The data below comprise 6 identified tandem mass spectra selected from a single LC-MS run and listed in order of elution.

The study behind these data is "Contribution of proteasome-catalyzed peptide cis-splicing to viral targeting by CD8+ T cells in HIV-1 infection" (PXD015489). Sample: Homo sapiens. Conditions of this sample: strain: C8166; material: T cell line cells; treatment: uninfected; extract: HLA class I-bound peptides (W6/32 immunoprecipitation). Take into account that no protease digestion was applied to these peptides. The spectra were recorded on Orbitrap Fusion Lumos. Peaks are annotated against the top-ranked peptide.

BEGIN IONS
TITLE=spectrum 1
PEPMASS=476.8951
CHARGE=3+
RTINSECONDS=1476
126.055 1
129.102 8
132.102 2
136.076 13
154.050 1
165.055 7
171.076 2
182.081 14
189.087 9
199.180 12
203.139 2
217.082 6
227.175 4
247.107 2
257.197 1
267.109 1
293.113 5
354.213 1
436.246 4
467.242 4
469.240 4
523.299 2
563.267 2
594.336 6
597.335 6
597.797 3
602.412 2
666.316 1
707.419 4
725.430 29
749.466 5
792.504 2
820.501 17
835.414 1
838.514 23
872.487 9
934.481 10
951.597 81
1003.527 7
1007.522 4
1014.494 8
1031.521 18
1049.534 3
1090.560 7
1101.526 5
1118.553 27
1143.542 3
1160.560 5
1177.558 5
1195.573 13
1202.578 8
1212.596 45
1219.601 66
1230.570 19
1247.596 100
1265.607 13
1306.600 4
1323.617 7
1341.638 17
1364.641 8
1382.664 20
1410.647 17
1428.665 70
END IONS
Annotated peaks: imm(Y) (136.076); y1 (182.081); a2 (189.087); b2 (217.082); y2-18 (293.113); y9-18^2 (597.797); y5 (666.316); a9 (1090.560); b9-17 (1101.526); b9 (1118.553); y9-17 (1195.573); y9 (1212.596); a10 (1219.601); b10-17 (1230.570); b10 (1247.596); y10-18 (1323.617); y10 (1341.638); precursor (1428.665)
Peptide call: SEMRMKRAQEY 0.99

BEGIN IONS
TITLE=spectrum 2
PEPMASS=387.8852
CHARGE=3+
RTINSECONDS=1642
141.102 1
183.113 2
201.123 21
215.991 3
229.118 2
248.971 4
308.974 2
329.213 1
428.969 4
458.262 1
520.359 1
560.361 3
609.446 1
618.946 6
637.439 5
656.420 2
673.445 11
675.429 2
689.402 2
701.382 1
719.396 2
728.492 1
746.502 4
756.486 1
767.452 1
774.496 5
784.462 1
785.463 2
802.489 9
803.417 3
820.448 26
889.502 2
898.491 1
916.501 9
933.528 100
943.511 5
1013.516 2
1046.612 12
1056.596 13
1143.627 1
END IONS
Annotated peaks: a2 (201.123); b2 (229.118); y7-18^2 (458.262); y5-17 (656.420); y5 (673.445); y6-17 (785.463); y6 (802.489); y7-17 (916.501); y7 (933.528); b8-17 (1013.516); y8 (1046.612)
Peptide call: DLMEKRRTL 0.99

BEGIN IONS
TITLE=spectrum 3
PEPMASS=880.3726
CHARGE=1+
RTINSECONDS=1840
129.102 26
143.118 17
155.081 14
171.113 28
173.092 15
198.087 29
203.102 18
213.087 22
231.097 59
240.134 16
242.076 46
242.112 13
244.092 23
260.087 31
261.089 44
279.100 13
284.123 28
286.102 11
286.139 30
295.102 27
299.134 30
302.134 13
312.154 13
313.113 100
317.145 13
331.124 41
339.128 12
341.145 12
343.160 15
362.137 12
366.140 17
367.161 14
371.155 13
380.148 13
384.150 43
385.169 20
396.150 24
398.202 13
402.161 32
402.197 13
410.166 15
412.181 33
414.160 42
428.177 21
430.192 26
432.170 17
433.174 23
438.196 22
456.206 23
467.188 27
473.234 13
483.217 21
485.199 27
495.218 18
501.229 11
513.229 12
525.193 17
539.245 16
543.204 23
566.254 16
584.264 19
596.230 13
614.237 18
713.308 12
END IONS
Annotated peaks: a2 (143.118); b2 (171.113); y2-18 (261.089); y2 (279.100); b3 (286.139); b4 (343.160); y3-18 (362.137); y3 (380.148); a5 (402.197); b5-18 (412.181); b5 (430.192); y4-18 (433.174); a6 (473.234); b6-18 (483.217); b6 (501.229); b7-18 (584.264); b8-18 (713.308)
Peptide call: VADGSATEM 0.99

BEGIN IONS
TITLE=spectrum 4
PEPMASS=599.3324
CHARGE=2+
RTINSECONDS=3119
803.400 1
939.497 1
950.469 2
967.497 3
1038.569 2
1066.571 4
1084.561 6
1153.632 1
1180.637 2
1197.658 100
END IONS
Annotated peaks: b6-17 (803.400); a7 (939.497); b7-17 (950.469); b7 (967.497); a8 (1038.569); b8 (1066.571); precursor (1197.658)
Peptide call: RRFMQTFVL 0.90

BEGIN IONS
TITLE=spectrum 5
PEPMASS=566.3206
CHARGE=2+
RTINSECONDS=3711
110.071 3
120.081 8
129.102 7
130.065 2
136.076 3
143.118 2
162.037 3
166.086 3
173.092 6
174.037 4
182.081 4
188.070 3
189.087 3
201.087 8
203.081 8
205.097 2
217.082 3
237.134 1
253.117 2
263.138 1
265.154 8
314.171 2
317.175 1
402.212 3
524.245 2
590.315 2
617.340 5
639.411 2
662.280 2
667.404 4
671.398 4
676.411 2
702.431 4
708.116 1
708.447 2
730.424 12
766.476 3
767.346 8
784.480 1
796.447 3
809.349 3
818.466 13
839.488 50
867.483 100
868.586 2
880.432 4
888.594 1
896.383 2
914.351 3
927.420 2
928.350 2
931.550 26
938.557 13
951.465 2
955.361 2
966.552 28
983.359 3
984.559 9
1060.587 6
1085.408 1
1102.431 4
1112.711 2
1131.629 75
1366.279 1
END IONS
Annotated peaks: imm(H) (110.071); imm(F) (120.081); y1 (166.086); a2 (173.092); b2 (201.087); int(HV) (237.134); y2 (265.154); b3 (314.171); y3 (402.212); b5 (617.340); y5 (671.398); a6 (702.431); b6 (730.424); y6 (818.466); a7 (839.488); b7 (867.483); y7 (931.550); a8 (938.557); b8 (966.552); y8 (1060.587); precursor (1131.629)
Peptide call: AELFRIHVF 0.99
Probably co-isolated: HTDAVWGLAY, 2+, precursor 566.78. Ions: y1 (182.081); y2 (253.117); b5 (524.245); b7 (767.346); b8 (880.432); b9 (951.465)

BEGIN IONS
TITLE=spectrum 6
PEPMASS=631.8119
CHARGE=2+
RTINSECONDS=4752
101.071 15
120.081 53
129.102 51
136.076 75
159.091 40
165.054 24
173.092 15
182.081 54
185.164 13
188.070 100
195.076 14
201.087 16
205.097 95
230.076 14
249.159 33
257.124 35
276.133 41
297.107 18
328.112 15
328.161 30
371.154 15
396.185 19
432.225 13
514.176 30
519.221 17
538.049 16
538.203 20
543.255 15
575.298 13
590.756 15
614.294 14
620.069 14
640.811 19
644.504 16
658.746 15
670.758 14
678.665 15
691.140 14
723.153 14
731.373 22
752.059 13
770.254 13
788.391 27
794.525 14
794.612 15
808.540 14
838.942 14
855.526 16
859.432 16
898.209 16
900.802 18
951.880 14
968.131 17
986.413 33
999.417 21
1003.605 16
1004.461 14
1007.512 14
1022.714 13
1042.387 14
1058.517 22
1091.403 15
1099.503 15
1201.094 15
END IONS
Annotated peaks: imm(Q) (101.071); imm(F) (120.081); imm(W) (159.091); a2 (173.092); b2 (201.087); y1 (205.097); int(GAQ) (257.124); y2 (276.133); int(GAQA) (328.161); b7-18 (614.294); b8 (731.373); b9 (788.391); b10 (859.432); b12 (1058.517)
Peptide call: AEGGGLFVGAQAW 0.99